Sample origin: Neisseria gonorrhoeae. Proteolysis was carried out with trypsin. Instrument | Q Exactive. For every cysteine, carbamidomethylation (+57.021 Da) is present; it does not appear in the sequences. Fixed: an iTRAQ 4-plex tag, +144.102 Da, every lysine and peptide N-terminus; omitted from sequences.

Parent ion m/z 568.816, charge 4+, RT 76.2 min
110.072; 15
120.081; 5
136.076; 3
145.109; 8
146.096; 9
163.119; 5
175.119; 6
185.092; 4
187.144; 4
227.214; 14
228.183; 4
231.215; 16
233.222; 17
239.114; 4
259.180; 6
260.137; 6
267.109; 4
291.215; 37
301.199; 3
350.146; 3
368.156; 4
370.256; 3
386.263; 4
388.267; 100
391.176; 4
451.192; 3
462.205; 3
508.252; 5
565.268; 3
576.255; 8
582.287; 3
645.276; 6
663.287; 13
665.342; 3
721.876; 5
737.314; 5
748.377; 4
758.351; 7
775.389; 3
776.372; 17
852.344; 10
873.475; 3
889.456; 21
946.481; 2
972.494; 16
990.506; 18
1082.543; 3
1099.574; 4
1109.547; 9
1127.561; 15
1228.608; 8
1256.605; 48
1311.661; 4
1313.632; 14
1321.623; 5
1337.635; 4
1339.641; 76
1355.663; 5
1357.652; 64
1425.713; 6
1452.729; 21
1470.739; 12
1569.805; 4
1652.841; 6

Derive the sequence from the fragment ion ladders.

For precursor m/z 568.816 and charge 4+: neutral mass 2271.235 Da.

b series (read from the N-terminus; start 1.007, a proton):
b1 260.137: +259.130 = possibly D, after taking off the terminal +144.10
b2 391.176: +131.039 = M
b4 576.255: +185.079 = tentatively A + N, or G + Q, order unknown
b5 663.287: +87.032 = S
b6 776.372: +113.085 = L/I
b7 889.456: +113.084 = L/I
b8 990.506: +101.050 = T
b9 1127.561: +137.055 = H
b10 1256.605: +129.044 = E
b11 1357.652: +101.047 = T
b12 1470.739: +113.087 = L/I
b13 1569.805: +99.066 = V
From the final b ion to the whole peptide (MH+ minus water): 684.43 = a gap, left open

Combined: <259.130>M<185.079>SLLTHETLV<684.43>. These steps give only the mass of each gap. I and L are not distinguished.

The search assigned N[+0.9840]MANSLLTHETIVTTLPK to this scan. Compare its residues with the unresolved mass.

[+144.1021]-N[+0.9840] accounts for the 259.130 gap (calc. 259.129).
AN accounts for the 185.079 gap (calc. 185.080).
TTLPK[+144.1021] accounts for the 684.43 gap (calc. 684.429).
Whole peptide: calculated 2271.239 Da, measured 2271.235.

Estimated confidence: near certain
Fragment ions: [(291.215, "y1"), (388.267, "y2"), (260.137, "b1"), (391.176, "b2"), (576.255, "b4"), (663.287, "b5"), (776.372, "b6"), (889.456, "b7"), (990.506, "b8"), (1127.561, "b9"), (1256.605, "b10"), (1357.652, "b11"), (1470.739, "b12"), (1569.805, "b13"), (370.256, "y2-18"), (645.276, "b5-18"), (972.494, "b8-18"), (1109.547, "b9-18"), (1339.641, "b11-18"), (1452.729, "b12-18"), (1652.841, "b14-18"), (748.377, "a6"), (1099.574, "a9"), (1228.608, "a10"), (239.114, "int. TH"), (267.109, "int. HE"), (350.146, "int. THE-18"), (368.156, "int. THE"), (110.072, "H immonium"), (145.109, "intact tag")]